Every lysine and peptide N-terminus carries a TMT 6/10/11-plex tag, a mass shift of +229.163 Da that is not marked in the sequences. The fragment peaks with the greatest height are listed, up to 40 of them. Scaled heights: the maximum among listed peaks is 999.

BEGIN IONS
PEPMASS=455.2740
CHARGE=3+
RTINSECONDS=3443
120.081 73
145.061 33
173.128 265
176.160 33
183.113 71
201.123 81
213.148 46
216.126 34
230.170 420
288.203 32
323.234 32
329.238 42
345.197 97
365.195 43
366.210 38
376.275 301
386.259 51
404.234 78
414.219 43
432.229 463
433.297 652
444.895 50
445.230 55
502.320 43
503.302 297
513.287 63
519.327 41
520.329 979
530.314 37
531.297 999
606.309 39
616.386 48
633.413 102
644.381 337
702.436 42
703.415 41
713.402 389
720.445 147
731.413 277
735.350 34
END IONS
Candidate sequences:
#1 DSVISLSGK [0.99]
PTMs: only the fixed ones
Formula: C54[13C]8H108N12[15N]2O19
Monoisotopic mass: 1362.8124 Da
Precursor mass error: -9.0 ppm
Intensity explained: 90%
Bonds covered: 8 of 8
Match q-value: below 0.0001
Source protein: Superoxide dismutase [Cu-Zn] (SOD1, P00443)
Position in protein: 102-110
Protein's organism: Equus caballus
Measured neutral mass: 1362.800 Da
Fragment matches: y1 (376.275); y2 (433.297); y3 (520.329); y4 (633.413); y5 (720.445); b1 (345.197); b2 (432.229); b3 (531.297); b4 (644.381); b5 (731.413); y3-H2O (502.320); y4-NH3 (616.386); y5-H2O (702.436); y5-NH3 (703.415); b2-H2O (414.219); b3-H2O (513.287); b5-H2O (713.402); a2 (404.234); a3 (503.302); SG internal (145.061); IS-CO internal (173.128); IS-H2O internal (183.113); IS internal (201.123); whole tag (230.170)

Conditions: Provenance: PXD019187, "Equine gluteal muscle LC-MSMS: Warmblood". This sample is of Equus caballus origin. Snap-frozen gluteal muscle in RIPA buffer; FASP trypsin digest; C18 desalting; TMT10 labelling, pooled; OFFGEL fractionation into 12 fractions; EASY-nLC 1200 C18 nano-LC; Q Exactive HF-X, top 20 HCD. Sample conditions: strain: Warmblood; material: gluteus medius muscle; mixed groups: myofibrillar myopathy and control horses in one TMT10 set; extract: RIPA buffer protein extract, tryptic peptides. The digestion used trypsin.